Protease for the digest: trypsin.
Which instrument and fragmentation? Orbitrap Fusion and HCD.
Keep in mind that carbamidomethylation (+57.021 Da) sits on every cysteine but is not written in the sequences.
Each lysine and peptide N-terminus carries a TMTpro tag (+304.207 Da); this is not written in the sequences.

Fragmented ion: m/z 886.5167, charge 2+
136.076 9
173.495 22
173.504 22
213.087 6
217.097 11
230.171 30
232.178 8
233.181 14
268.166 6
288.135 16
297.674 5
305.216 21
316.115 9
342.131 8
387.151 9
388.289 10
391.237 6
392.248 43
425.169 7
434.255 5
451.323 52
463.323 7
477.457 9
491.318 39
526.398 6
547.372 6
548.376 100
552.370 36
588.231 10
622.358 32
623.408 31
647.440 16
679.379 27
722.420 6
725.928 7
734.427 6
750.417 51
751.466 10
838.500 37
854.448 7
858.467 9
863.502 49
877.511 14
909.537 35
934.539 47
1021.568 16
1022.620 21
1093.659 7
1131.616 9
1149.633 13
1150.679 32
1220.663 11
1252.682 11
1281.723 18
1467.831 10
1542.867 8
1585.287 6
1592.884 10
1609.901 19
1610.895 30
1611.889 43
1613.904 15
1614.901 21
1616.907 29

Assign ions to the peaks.
y1 +K 451.323 | y2 +T 552.370 | y3 +A 623.408 | y4 +Q 751.466 | y5 +S 838.500 | y6 +A 909.537 | y7 +L 1022.620 | y8 +A 1093.659 | y9 +G 1150.679 | y10 +M 1281.723 | b1 +S 392.248 | b2 +V 491.318 | b3 +M 622.358 | b4 +G 679.379 | b5 +A 750.417 | b6 +L 863.502 | b7 +A 934.539 | b8 +S 1021.568 | b9 +Q 1149.633 | b10 +A 1220.663 | b9-H2O 1131.616 | a2 463.323 | a5 722.420 | precursor-H2O^2 877.511 | whole tag 305.216

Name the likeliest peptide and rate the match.
SVMGALASQATK - very strong

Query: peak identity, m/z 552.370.
Peak at m/z 552.370, assigned y2: the last 2 residues (TK), charge 1+.